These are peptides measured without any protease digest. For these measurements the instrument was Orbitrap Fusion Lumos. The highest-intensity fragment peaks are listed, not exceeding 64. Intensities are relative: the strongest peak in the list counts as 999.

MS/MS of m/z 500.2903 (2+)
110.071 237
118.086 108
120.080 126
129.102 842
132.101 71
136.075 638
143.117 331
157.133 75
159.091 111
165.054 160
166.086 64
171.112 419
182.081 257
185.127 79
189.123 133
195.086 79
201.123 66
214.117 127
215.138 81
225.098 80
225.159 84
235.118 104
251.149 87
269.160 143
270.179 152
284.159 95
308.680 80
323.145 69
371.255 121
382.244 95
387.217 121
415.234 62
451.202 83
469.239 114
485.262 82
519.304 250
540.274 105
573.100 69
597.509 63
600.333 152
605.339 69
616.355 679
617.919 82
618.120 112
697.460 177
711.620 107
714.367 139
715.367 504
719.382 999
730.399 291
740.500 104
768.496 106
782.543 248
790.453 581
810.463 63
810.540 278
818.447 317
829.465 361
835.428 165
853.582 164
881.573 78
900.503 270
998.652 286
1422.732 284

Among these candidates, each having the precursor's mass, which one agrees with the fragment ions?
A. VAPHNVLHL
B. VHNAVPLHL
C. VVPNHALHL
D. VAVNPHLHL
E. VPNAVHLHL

Answer: D
Matched b and y ion counts: 7 for A, 4 for B, 4 for C, 12 for D and 5 for E.

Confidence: high, 99%
Fragment ions: 110.071 -> imm. H, 132.101 -> y1, 143.117 -> a2, 171.112 -> b2, 251.149 -> y2-18, 269.160 -> y2, 270.179 -> b3, 308.680 -> y5(2+), 382.244 -> y3, 415.234 -> y7(2+), 485.262 -> int PHLH, 519.304 -> y4, 616.355 -> y5, 730.399 -> y6, 829.465 -> y7, 900.503 -> y8